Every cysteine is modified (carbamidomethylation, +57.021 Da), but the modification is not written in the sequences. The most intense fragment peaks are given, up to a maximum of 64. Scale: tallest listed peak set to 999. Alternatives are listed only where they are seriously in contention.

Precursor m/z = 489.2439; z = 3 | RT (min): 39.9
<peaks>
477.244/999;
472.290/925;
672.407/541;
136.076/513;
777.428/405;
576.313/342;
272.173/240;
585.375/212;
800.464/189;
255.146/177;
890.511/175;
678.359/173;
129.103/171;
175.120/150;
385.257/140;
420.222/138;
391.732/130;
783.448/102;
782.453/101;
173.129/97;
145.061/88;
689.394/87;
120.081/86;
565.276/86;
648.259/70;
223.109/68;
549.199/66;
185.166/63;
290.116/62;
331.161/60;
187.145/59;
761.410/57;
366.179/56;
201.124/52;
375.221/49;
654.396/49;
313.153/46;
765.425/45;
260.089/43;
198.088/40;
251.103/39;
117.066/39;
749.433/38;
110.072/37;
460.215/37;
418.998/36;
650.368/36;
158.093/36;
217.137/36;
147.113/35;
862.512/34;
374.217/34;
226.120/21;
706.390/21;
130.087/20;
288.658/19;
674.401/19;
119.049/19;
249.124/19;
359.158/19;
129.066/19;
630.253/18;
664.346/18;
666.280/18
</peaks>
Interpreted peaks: 175.12 (y1 +R), 272.17 (y2 +P), 385.26 (y3 +L), 472.29 (y4 +S), 585.38 (y5 +L), 672.41 (y6 +S), 800.46 (y7 +Q), 145.06 (b2 +GS), 666.28 (b7), 158.09 (y1-NH3), 255.15 (y2-NH3), 654.40 (y6-H2O), 782.45 (y7-H2O), 391.73 (y7-H2O^2), 290.12 (b3-H2O), 549.20 (b6-H2O), 648.26 (b7-H2O), 117.07 (a2), 173.13 (SL-CO internal), 201.12 (SL internal), 223.11 (SY-CO internal), 251.10 (SY internal), 260.09 (SN[+0.9840]G internal), 359.16 (SN[+0.9840]GV internal), 136.08 (imm(Y))
First choice: GSYSN[+0.9840]GVQSLSLPR
How sure: probable
PTMs: deamidation on N5
Molecular formula: C62H100N18O23
Mass error: -7.5 ppm
Intensity explained: 52%
Bonds covered: 8 of 13
Protein match: Vitrin (VIT, Q6UXI7)
Position in protein: 115-128
Species: Homo sapiens
Observed mass: 1464.710 Da
Stretches of unproven order: G1-S2, Y3-V7

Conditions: The sample material stems from Homo sapiens. Peptides were produced with trypsin as the protease. Fragmentation = HCD.